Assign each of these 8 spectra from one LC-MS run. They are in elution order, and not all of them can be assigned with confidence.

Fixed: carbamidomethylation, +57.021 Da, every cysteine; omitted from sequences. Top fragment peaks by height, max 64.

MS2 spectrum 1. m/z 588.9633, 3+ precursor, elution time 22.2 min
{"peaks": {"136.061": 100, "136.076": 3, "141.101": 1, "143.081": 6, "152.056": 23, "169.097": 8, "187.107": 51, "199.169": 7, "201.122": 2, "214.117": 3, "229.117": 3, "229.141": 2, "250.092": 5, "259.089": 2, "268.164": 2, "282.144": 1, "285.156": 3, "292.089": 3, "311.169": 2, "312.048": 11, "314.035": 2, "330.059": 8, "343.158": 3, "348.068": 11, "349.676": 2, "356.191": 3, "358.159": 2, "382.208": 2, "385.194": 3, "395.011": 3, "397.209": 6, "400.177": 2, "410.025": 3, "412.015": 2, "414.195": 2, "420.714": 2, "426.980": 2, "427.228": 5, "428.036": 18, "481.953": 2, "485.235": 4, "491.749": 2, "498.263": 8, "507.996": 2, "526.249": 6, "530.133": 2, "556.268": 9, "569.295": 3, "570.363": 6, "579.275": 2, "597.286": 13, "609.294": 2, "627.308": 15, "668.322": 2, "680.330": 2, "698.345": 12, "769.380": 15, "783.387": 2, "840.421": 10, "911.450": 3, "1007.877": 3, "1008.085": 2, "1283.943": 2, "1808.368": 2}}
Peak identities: no assignments
Candidate sequences: no reliable match
Measured neutral mass: 1763.868 Da

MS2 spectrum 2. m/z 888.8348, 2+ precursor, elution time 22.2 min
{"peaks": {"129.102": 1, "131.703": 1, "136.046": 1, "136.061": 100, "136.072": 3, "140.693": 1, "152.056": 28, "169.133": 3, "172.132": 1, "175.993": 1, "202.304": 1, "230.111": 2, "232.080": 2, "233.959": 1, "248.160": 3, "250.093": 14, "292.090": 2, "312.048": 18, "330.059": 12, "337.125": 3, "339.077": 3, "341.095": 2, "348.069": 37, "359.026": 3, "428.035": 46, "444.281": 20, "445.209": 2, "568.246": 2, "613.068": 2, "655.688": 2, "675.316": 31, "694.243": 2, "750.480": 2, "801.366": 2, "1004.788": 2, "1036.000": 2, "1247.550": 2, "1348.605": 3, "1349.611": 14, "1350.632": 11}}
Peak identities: no assignments
Candidate sequences: no reliable match
Measured neutral mass: 1775.655 Da

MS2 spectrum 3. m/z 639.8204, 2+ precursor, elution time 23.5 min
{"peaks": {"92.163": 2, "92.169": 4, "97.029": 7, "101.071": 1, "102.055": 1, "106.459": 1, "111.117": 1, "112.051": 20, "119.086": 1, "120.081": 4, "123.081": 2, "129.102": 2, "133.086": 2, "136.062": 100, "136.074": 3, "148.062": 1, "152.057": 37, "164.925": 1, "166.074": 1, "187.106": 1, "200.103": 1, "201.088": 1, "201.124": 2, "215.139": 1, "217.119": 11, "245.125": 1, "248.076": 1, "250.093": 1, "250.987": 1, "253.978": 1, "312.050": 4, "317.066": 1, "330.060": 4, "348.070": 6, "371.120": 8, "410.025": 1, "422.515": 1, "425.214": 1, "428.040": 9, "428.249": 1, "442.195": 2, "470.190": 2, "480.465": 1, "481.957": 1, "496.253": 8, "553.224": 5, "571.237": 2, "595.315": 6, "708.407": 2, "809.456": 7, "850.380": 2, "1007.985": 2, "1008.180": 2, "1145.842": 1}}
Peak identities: 425.214 is y3 +YSR | 496.253 is y4 +A | 595.315 is y5 +V | 708.407 is y6 +L | 809.456 is y7 +T | 371.120 is b4 | 470.190 is b5 +V | 571.237 is b6 +T | 245.125 is y2-NH3 | 553.224 is b6-H2O | 442.195 is a5 | 101.071 is immonium Q | 136.074 is immonium Y
Candidate sequences:
1. [-17.0265]-QGSDVTLVAYSR - 90%
Organism: Caulobacter vibrioides; Measured neutral mass: 1277.626 Da; Residues the ladder does not order: Q1-D4, Y10-R12

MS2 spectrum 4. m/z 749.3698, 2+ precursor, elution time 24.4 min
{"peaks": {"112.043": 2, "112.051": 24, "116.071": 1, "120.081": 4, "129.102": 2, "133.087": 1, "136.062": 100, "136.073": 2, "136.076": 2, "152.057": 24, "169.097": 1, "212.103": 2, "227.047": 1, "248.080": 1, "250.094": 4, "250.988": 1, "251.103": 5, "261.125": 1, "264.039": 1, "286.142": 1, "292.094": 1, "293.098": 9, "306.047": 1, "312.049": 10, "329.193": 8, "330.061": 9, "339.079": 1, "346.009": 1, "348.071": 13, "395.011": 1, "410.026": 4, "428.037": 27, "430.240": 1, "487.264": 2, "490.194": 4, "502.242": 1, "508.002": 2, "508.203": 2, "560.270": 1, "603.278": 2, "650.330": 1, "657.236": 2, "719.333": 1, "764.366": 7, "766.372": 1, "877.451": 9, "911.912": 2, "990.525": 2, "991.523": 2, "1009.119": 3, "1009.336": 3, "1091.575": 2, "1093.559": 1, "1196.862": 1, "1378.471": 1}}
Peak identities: 329.193 is y3 +PGR | 430.240 is y4 +T | 487.264 is y5 +G | 650.330 is y6 +Y | 764.366 is y7 +N | 877.451 is y8 +L | 990.525 is y9 +I | 1091.575 is y10 +T | 508.203 is b4 | 490.194 is b4-H2O | 603.278 is b5-H2O | 251.103 is a2 | 136.076 is immonium Y
Candidate sequences:
1. DYQTILNYGTPGR - 90%
Organism: Caulobacter vibrioides; Measured neutral mass: 1496.725 Da; Residues the ladder does not order: D1-Q3, P11-R13

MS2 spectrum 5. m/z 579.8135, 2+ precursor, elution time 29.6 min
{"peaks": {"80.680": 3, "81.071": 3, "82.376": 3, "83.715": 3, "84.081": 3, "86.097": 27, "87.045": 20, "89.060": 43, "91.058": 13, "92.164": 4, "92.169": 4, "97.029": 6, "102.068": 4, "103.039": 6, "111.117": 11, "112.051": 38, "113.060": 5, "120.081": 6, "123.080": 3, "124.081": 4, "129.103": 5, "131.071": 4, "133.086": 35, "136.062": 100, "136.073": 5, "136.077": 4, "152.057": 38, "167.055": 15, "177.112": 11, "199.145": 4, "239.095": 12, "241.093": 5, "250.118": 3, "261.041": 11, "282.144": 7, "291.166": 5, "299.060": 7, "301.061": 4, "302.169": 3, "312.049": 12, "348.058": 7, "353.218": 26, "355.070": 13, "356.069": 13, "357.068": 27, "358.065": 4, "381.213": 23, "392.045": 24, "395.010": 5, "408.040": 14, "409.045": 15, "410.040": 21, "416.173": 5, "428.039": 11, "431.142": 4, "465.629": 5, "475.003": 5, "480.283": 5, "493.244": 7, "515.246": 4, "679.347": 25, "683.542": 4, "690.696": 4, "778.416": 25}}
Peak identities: 291.166 is y3 +SGK | 493.244 is y5 +AM | 679.347 is y7 +VS | 778.416 is y8 +V | 282.144 is b3 +[-17.0265]-QVA | 381.213 is b4 +V | 480.283 is b5 +V | 129.103 is y1-H2O | 353.218 is a4 | 84.081 is immonium K-NH3
Candidate sequences:
1. [-17.0265]-QVAVVVSAMSGK - 90%
Organism: Caulobacter vibrioides; Measured neutral mass: 1157.612 Da; Residues the ladder does not order: Q1-A3, V6-S7, A8-M9, S10-K12

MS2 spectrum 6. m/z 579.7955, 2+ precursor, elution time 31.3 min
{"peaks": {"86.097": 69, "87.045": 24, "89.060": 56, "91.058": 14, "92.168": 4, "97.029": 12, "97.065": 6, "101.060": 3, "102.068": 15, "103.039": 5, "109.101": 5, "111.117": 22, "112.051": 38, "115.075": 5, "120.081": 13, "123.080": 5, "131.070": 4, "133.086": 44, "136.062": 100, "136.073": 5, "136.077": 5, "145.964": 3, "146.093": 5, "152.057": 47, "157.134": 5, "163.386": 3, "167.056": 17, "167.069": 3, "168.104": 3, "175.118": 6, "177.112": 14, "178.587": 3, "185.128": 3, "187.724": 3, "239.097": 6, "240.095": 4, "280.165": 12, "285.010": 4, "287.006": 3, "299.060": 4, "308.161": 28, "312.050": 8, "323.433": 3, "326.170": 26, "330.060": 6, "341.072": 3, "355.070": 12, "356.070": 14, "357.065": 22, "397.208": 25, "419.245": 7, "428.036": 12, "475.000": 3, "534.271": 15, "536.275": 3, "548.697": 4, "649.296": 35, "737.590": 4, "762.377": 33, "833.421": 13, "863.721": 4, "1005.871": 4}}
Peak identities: 175.118 is y1 +R | 419.245 is y3 +ML | 534.271 is y4 +D | 649.296 is y5 +D | 762.377 is y6 +L | 833.421 is y7 +A | 326.170 is b3 +[-17.0265]-QTL | 397.208 is b4 +A | 308.161 is b3-H2O | 86.097 is immonium L/I
Candidate sequences:
1. [-17.0265]-QTLALDDMLR - 99%
Organism: Caulobacter vibrioides; Measured neutral mass: 1157.576 Da; Residues the ladder does not order: Q1-L3, M8-L9

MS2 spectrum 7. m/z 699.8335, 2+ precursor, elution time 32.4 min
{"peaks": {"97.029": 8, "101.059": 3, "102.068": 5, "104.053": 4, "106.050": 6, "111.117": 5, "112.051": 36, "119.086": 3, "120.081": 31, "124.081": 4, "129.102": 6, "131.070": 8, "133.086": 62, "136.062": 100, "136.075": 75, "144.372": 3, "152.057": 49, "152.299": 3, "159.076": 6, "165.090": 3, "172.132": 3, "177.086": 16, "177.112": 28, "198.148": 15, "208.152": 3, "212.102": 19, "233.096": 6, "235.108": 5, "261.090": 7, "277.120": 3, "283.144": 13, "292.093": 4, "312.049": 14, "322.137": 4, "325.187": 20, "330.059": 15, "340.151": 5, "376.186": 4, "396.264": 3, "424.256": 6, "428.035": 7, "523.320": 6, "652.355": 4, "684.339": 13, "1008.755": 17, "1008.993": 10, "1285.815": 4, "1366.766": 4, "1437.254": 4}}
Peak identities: 106.050 is y1 +S | 177.086 is y2 +A | 340.151 is y3 +Y | 261.090 is b2 +ME | 684.339 is b6 | 159.076 is y2-H2O | 322.137 is y3-H2O | 233.096 is a2 | 325.187 is int. PNL | 376.186 is int. VEF | 424.256 is int. PNLV | 104.053 is immonium M | 120.081 is immonium F | 136.075 is immonium Y
Candidate sequences:
1. MEPNLVVEFYAS - 90%
Organism: Caulobacter vibrioides; Measured neutral mass: 1397.652 Da; Residues the ladder does not order: M1-E2, P3-V6, V7-F9

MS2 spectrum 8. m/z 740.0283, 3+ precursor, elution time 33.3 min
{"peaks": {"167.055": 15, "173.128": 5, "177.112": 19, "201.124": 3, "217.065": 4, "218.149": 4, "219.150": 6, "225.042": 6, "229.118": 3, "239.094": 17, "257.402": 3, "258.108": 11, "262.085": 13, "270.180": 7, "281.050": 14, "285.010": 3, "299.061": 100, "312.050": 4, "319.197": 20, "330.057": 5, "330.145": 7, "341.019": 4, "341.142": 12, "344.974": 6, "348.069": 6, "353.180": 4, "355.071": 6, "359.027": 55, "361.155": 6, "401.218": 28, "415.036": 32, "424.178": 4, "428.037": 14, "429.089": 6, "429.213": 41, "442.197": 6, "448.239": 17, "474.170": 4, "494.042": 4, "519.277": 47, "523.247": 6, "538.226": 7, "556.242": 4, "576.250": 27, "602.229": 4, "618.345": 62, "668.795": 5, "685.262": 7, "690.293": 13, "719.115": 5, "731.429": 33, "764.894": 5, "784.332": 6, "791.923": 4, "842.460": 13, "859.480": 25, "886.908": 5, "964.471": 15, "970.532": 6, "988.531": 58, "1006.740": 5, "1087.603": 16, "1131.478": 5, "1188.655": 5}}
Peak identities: 218.149 is y2 +AK | 319.197 is y3 +T | 448.239 is y4 +E | 519.277 is y5 +A | 618.345 is y6 +V | 731.429 is y7 +L | 859.480 is y8 +Q | 988.531 is y9 +E | 1087.603 is y10 +V | 1188.655 is y11 +T | 764.894 is y14(2+) +PDQ | 330.145 is b3 +[-17.0265]-QAF | 429.213 is b4 +V | 576.250 is b5 +M[+15.9949] | 690.293 is b6 +N | 1131.478 is b10 | 201.124 is y2-NH3 | 842.460 is y8-NH3 | 401.218 is a4 | 229.118 is int. VE | 258.108 is int. EQ | 262.085 is int. M[+15.9949]N | 341.142 is int. PDQ | 361.155 is int. VM[+15.9949]N
Candidate sequences:
1. [-17.0265]-QAFVM[+15.9949]NPDQTVEQLVAETAK - 99%
Organism: Caulobacter vibrioides; Measured neutral mass: 2217.063 Da; Residues the ladder does not order: Q1-F3, P7-Q9, A19-K20

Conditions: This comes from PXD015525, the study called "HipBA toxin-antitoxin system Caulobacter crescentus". Sample species: Caulobacter vibrioides NA1000. The study examines three hipBA toxin-antitoxin modules in Caulobacter crescentus and their role in antibiotic persistence and phosphorylation of aminoacyl-tRNA synthetases. These runs are an initial phosphoproteome of unstressed wild-type NA1000 in exponential growth, analysed as strong cation exchange fractions enriched for phosphopeptides. Recorded for this sample: strain: NA1000; material: cells; genotype: wild type; time: exponential phase; medium: PYE; extract: SCX fraction, IMAC phosphopeptide enrichment. Protease: trypsin. The instrument in this experiment was Q Exactive; ions were fragmented by HCD.